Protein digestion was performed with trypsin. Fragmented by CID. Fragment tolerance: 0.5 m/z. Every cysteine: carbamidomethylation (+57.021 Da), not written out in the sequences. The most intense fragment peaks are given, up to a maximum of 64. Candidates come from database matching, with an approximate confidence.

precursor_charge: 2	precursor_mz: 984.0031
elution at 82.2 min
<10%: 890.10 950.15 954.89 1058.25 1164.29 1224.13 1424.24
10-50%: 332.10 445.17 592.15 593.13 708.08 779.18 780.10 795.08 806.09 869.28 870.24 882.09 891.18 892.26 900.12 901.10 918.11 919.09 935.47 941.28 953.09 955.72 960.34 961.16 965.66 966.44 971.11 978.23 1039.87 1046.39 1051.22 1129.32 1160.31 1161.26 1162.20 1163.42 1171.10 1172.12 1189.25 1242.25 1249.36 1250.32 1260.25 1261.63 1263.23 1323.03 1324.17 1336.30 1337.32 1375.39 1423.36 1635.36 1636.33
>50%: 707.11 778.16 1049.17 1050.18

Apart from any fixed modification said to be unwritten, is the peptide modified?
Nope.

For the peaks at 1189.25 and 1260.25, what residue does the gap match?
Measured gap 71.00 versus residue mass 71.04: a match to alanine (A).

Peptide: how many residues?
19 residues.

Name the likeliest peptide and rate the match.
#1 LDVTDSSSIASLADFINAK, probability 99%

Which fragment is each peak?
778.16 (y7+) | 1049.17 (y10+) | 1050.18 (y10+ 13C) | 707.11 (y6+) | 779.18 (y7+ 13C) | 592.15 (y5+) | 891.18 (y8+) | 708.08 (y6+ 13C) | 900.12 (b9-H2O+) | 1162.20 (y11+) | 892.26 (y8+ 13C) | 918.11 (b9+) | 332.10 (y3+) | 1189.25 (b12+) | 1336.30 (y13+) | 1260.25 (b13+) | 593.13 (y5+ 13C) | 1423.36 (y14+) | 978.23 (y9+) | 1635.36 (b16+) | 1375.39 (b14+) | 1242.25 (b13-H2O+) | 1636.33 (b16+ 13C) | 919.09 (b9+ 13C) | 1337.32 (y13+ 13C) | 1249.36 (y12+) | 901.10 (b9-H2O+ 13C) | 445.17 (y4+) | 971.11 (b10-H2O+) | 1058.25 (b11-H2O+) | 1424.24 (y14+ 13C)

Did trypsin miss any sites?
No site was missed.

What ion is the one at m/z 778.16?
m/z 778.16 is identified as y7+, representing the last 7 residues (ADFINAK), charge 1+.

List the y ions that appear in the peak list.
y3, y4, y5, y6, y7, y8, y9, y10, y11, y12, y13 and y14.

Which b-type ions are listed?
b9, b12, b13, b14 and b16.